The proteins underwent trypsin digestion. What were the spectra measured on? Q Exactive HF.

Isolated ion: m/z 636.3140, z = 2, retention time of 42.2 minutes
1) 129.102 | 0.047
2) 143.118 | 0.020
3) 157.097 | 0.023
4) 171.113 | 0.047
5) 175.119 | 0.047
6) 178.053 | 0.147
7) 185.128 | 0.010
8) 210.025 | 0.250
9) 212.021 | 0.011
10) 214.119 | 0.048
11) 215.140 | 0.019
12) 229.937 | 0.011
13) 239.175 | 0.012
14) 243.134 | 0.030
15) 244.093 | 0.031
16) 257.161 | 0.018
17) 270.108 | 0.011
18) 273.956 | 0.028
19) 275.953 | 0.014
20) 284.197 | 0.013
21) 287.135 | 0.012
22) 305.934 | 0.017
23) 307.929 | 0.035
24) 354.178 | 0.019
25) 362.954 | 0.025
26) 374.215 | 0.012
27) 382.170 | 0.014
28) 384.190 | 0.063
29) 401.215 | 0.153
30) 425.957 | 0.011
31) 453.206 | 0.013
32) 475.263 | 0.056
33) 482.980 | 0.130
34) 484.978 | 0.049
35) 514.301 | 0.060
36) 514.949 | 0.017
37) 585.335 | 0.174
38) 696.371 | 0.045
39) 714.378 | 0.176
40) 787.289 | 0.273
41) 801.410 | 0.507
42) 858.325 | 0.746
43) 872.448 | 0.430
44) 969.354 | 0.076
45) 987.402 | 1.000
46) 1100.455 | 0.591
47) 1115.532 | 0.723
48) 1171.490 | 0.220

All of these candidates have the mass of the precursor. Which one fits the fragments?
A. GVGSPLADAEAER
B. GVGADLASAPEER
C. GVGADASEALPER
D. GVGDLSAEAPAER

Answer: C
Match counts for b and y ions: 4 for A, 5 for B, 10 for C and 4 for D.

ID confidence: secure, 99%
Marked peaks:
175.119: y1
401.215: y3
514.301: y4
585.335: y5
714.378: y6
801.410: y7
872.448: y8
1115.532: y11
157.097: b2
214.119: b3
287.135: y2-NH3
384.190: y3-NH3
696.371: y6-H2O
382.170: b5-H2O
453.206: b6-H2O
129.102: a2
244.093: int. GAD